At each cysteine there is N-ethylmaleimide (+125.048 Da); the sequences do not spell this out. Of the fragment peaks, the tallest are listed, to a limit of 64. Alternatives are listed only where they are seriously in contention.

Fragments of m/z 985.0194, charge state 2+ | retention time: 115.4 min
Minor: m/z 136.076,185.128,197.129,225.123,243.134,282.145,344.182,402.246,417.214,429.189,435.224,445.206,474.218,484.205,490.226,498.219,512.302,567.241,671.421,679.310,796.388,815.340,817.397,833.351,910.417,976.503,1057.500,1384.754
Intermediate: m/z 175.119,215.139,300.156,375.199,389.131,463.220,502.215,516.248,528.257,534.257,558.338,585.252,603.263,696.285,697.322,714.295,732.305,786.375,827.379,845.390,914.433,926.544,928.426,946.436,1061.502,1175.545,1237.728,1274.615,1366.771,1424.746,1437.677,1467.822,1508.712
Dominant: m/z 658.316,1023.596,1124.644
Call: SEGDLTQ(deam)ITPPSALGVQVR
Assignment confidence: 99%
Mods: deamidation on Q7 | Theoretical neutral mass: 1968.0164 Da | Precursor mass error: +4.0 ppm | Matched intensity: 56% | Organism: Drosophila melanogaster | Neutral mass: 1968.024 Da
Identified fragments: 175.12 [y1]; 185.13 [internal AL]; 197.13 [internal LT-18]; 215.14 [internal LT]; 243.13 [internal Q(deam)I]; 282.15 [internal PPS]; 344.18 [internal LTQ(deam)]; 389.13 [b4]; 402.25 [y3]; 474.22 [a5]; 484.21 [b5-18]; 502.22 [b5]; 512.30 [y10(2+)]; 558.34 [y5]; 585.25 [b6-18]; 603.26 [b6]; 671.42 [y6]; 714.30 [b7-18]; 732.31 [b7]; 817.40 [a8]; 827.38 [b8-18]; 845.39 [b8]; 926.54 [y9]; 928.43 [b9-18]; 946.44 [b9]; 976.50 [precursor-17(2+)]; 1023.60 [y10]; 1124.64 [y11]; 1237.73 [y12]; 1366.77 [y13]; 1467.82 [y14]

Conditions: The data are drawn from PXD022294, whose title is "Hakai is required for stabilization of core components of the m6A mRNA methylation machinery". Biological source: Drosophila melanogaster. Sample conditions: strain: S2R+; material: cells; silac mix: Hakai knockdown (heavy) vs lacZ control knockdown (light), forward. Digestion protease: trypsin. Instrument: Q Exactive Plus; fragmentation: HCD.